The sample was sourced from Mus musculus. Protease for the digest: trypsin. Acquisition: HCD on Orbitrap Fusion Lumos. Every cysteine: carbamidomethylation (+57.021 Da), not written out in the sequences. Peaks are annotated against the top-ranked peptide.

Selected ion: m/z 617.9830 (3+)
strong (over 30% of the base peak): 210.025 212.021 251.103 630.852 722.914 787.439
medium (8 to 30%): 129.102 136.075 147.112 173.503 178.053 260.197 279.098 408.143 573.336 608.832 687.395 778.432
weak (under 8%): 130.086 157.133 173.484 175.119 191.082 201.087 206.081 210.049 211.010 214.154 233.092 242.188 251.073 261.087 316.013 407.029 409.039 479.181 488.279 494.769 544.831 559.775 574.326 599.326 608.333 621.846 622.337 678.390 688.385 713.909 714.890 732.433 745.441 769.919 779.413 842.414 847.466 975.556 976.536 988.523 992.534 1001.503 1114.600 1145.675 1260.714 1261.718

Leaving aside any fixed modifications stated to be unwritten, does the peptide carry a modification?
Yes, namely deamidation on N6.

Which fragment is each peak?
147.112 = y1 +K; 260.197 = y2 +L; 732.433 = y6; 847.466 = y7 +D; 975.556 = y8 +K; 488.279 = y8 2+; 544.831 = y9 2+ +L; 1145.675 = y10 +G; 573.336 = y10 2+; 1260.714 = y11 +N(+0.98); 630.852 = y11 2+; 687.395 = y12 2+ +L; 722.914 = y13 2+ +A; 787.439 = y14 2+ +E; 279.098 = b2 +DY; 408.143 = b3 +E; 479.181 = b4 +A; 130.086 = y1-NH3; 242.188 = y2-H2O; 621.846 = y11-H2O 2+; 622.337 = y11-NH3 2+; 678.390 = y12-H2O 2+; 713.909 = y13-H2O 2+; 778.432 = y14-H2O 2+; 261.087 = b2-H2O; 251.103 = a2; 136.075 = imm. Y; 1261.718 = y11 iso1

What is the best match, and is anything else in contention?
DYEALN(+0.98)GLKDKNTELK
Conf.: 99%

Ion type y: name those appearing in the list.
y1, y2, y6, y7, y8, y9, y10, y11, y12, y13 and y14.